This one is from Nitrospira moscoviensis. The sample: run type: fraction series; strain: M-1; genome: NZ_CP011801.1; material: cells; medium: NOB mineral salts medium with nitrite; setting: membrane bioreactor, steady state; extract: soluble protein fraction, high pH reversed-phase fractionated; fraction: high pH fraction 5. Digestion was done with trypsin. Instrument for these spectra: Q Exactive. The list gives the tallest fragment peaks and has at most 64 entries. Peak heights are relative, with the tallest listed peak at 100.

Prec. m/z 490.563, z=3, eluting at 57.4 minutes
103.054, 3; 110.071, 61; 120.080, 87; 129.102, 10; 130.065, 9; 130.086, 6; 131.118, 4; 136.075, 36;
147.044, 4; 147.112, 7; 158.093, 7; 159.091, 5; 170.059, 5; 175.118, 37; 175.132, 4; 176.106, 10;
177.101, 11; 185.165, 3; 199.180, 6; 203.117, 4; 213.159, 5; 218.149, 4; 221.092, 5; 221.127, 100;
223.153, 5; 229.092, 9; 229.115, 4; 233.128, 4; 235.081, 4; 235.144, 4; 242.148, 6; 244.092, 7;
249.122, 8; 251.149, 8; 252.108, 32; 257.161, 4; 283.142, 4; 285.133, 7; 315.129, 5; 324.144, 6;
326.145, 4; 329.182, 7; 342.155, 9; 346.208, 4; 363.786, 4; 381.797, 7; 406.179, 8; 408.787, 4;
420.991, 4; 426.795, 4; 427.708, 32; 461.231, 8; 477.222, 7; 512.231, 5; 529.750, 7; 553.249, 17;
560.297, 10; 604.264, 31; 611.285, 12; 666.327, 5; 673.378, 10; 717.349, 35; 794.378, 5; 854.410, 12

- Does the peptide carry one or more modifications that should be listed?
  No.

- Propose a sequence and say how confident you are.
  TFYGFHLDAQDR - 99%

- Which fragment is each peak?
  110.071 -> immonium H | 120.080 -> immonium F | 136.075 -> immonium Y | 158.093 -> y1-NH3 | 175.118 -> y1 | 221.092 -> int(YG) | 221.127 -> a2 | 223.153 -> int(HL-CO) | 229.115 -> int(LD) | 244.092 -> int(QD) | 249.122 -> b2 | 251.149 -> int(HL) | 285.133 -> int(FH) | 315.129 -> int(DAQ) | 342.155 -> int(GFH) | 427.708 -> y7++ | 529.750 -> y9++ | 604.264 -> y5 | 611.285 -> y10++ | 717.349 -> y6 | 854.410 -> y7
Likely co-fragmented peptide: HNPGFLQLVDQAK, 3+, precursor 489.59. Ions: 147.112 -> y1 | 218.149 -> y2 | 252.108 -> b2 | 346.208 -> y3 | 406.179 -> b4 | 461.231 -> y4 | 553.249 -> b5 | 560.297 -> y5